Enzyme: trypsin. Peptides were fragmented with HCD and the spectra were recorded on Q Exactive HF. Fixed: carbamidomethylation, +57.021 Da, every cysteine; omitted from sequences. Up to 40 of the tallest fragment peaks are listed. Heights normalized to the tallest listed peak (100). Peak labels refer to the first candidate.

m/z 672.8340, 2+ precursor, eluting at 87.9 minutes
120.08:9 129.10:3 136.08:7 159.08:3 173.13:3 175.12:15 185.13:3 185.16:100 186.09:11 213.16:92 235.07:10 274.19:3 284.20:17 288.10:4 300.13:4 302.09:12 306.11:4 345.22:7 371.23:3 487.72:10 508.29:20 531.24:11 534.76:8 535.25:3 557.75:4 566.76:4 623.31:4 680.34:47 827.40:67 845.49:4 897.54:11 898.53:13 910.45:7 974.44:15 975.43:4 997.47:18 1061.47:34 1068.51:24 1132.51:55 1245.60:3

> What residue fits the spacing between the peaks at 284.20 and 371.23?
Gap 87.03: serine (S), residue mass 87.03.

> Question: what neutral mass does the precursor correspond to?
With 1.00728 as the proton mass, (m/z − 1.00728) × 2 = 1343.653 Da.

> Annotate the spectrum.
175.12: y1 +R
274.19: y2 +V
345.22: y3 +A
508.29: y4 +Y
623.31: y5 +D
680.34: y6 +G
827.40: y7 +F
974.44: y8 +M(+15.99)
487.72: y8++
1061.47: y9 +S
531.24: y9++
1132.51: y10 +A
566.76: y10++
1245.60: y11 +L
213.16: b2 +VL
284.20: b3 +A
371.23: b4 +S
910.45: y8-CH4SO
997.47: y9-CH4SO
1068.51: y10-CH4SO
534.76: y10-CH4SO++
557.75: y10-H2O++
185.16: a2
159.08: AS internal
185.13: LA internal
235.07: SM(+15.99) internal
288.10: ASM(+15.99)-H2O internal
306.11: ASM(+15.99) internal
120.08: F immonium
136.08: Y immonium

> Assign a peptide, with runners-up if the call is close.
VLASM(+15.99)FGDYAVR (near certain)

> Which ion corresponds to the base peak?
Ion a2 is the peak at m/z 185.16: the first 2 residues (VL), charge 1+, minus CO.

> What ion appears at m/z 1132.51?
m/z 1132.51 represents y10, namely the last 10 residues (ASMFGDYAVR), charge 1+.

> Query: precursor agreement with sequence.
We calculate m/z 672.8345, so the error is -0.7 ppm.

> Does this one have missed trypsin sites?
No site was missed.